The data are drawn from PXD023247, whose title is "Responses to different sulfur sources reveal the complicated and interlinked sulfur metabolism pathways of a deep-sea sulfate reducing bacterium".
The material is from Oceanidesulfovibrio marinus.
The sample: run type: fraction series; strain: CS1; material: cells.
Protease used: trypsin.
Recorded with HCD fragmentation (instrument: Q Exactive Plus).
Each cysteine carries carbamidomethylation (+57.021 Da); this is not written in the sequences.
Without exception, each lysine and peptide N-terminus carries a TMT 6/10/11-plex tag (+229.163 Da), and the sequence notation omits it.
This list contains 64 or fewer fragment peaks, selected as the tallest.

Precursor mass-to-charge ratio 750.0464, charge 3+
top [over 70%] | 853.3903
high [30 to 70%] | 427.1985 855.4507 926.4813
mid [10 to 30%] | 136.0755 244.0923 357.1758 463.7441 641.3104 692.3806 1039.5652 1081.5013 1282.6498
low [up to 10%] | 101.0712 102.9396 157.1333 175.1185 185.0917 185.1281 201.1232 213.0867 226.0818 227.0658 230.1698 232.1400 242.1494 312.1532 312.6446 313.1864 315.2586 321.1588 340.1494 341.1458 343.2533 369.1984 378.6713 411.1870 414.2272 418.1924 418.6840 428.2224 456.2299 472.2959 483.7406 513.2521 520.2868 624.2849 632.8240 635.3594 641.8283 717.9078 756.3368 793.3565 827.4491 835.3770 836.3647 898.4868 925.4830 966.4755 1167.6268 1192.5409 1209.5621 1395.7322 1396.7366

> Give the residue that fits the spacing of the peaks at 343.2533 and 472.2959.
The separation is 129.0426, consistent with glutamate (E) at residue mass 129.0426.

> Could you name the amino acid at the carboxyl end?
The residue is arginine (R).

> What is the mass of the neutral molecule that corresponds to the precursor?
It is 2247.117 Da, since (m/z − 1.00728) × 3 gives that value.

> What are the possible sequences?
IEYGYALQDIPDQGSHGR (99%)

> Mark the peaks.
175.1185 is y1+ +R, 232.1400 is y2+ +G, 369.1984 is y3+ +H, 456.2299 is y4+ +S, 513.2521 is y5+ +G, 641.3104 is y6+ +Q, 321.1588 is y6++, 756.3368 is y7+ +D, 378.6713 is y7++, 853.3903 is y8+ +P, 427.1985 is y8++, 966.4755 is y9+ +I, 483.7406 is y9++, 1081.5013 is y10+ +D, 1209.5621 is y11+ +Q, 343.2533 is b1+ +I, 472.2959 is b2+ +E, 635.3594 is b3+ +Y, 692.3806 is b4+ +G, 855.4507 is b5+ +Y, 926.4813 is b6+ +A, 1039.5652 is b7+ +L, 1167.6268 is b8+ +Q, 1282.6498 is b9+ +D, 1395.7322 is b10+ +I, 624.2849 is y6-NH3+, 312.1532 is y6-H2O++, 312.6446 is y6-NH3++, 835.3770 is y8-H2O+, 836.3647 is y8-NH3+, 418.1924 is y8-H2O++, 418.6840 is y8-NH3++, 1192.5409 is y11-NH3+, 315.2586 is a1+, 827.4491 is a5+, 898.4868 is a6+, 157.1333 is internal AL-CO, 185.0917 is internal PD-CO, 185.1281 is internal AL, 213.0867 is internal PD, 242.1494 is internal LQ, 244.0923 is internal QD, 313.1864 is internal ALQ, 341.1458 is internal PDQ, 357.1758 is internal LQD, 101.0712 is imm. Q, 136.0755 is imm. Y, 230.1698 is whole tag, 1396.7366 is b10+ iso1